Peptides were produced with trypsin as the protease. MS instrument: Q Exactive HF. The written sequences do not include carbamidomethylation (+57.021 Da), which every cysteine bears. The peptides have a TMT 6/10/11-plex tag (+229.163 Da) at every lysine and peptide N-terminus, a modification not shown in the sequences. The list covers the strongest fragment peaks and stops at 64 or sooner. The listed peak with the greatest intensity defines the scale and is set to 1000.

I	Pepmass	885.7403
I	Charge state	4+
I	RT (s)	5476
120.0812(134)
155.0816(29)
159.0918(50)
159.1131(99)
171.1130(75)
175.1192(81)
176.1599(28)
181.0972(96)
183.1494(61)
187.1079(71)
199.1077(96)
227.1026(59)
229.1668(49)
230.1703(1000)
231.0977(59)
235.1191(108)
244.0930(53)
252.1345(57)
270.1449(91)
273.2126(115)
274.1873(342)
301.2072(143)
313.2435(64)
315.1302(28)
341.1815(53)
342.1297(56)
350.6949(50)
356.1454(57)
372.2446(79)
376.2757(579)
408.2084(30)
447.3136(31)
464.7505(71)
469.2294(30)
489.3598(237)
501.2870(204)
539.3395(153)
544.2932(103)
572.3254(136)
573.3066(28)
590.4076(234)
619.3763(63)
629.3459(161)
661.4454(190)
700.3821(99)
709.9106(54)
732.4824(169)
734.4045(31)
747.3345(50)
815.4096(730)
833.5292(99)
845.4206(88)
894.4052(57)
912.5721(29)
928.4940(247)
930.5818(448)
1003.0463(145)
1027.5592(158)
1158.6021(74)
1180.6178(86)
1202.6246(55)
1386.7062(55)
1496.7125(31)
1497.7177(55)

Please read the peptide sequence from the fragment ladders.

Neutral mass 3538.932 Da (precursor m/z 885.7403, 4+).

Take water plus a proton (19.018) as the start and read the y series from the C-terminus:
y1 376.2757: +357.2579 = K(+229.16)
y2 489.3598: +113.0841 = L/I
y3 590.4076: +101.0478 = T
y4 661.4454: +71.0378 = A
y5 732.4824: +71.0370 = A
y6 833.5292: +101.0468 = T
y7 930.5818: +97.0526 = P
Subtracting the last y ion from MH+: 2609.36 = a gap of unknown composition

b series, reading in from the N-terminus, initial value a proton (1.007):
b1 301.2072: +300.1999 = A with the terminal +229.16
b2 372.2446: +71.0374 = A
b3 501.2870: +129.0424 = E
b4 572.3254: +71.0384 = A
b5 629.3459: +57.0205 = G
b6 700.3821: +71.0362 = A
b7 815.4096: +115.0275 = D
b8 928.4940: +113.0844 = L/I
b9 1027.5592: +99.0652 = V
b10 1158.6021: +131.0429 = M
b12 1386.7062: +228.1041 = tentatively D + L/I, or E + V, or M + P, or N + N, order unknown

Across the two ladders, b 1386.7062 to the complement of y 930.5818: 1223.66 = a gap of unknown composition

Putting the steps together: AAEAGADLVM[228.1041 Da][1223.66 Da]PTAATLK. This is not a full sequence. Read L as L or I.

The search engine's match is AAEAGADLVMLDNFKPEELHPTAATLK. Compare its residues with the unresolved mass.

228.1041 Da is LD, whose residues add up to 228.111.
1223.66 Da is NFK[TMT6plex]PEELH, whose residues add up to 1223.650.
Calculated mass 3538.931 Da; observed 3538.932 Da.

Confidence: very strong
Fragment matches:
120.0812	Imm-F
171.1130	internal PT-CO
181.0972	internal PT-H2O
199.1077	internal PT
227.1026	internal PE
230.1703	tag ion
235.1191	internal HP
244.0930	internal GAD
252.1345	internal PTA-H2O
270.1449	internal PTA
273.2126	a_1
301.2072	b_1
315.1302	internal AGAD
341.1815	internal PTAA
356.1454	internal PEE
372.2446	b_2
376.2757	y_1
469.2294	internal PEEL
489.3598	y_2
501.2870	b_3
572.3254	b_4
590.4076	y_3
619.3763	internal NFK
629.3459	b_5
661.4454	y_4
700.3821	b_6
732.4824	y_5
734.4045	internal DNFK
815.4096	b_7
833.5292	y_6
912.5721	y_7-H2O
928.4940	b_8
930.5818	y_7
1003.0463	b_15^2
1027.5592	b_9
1158.6021	b_10
1180.6178	b_18^2
1386.7062	b_12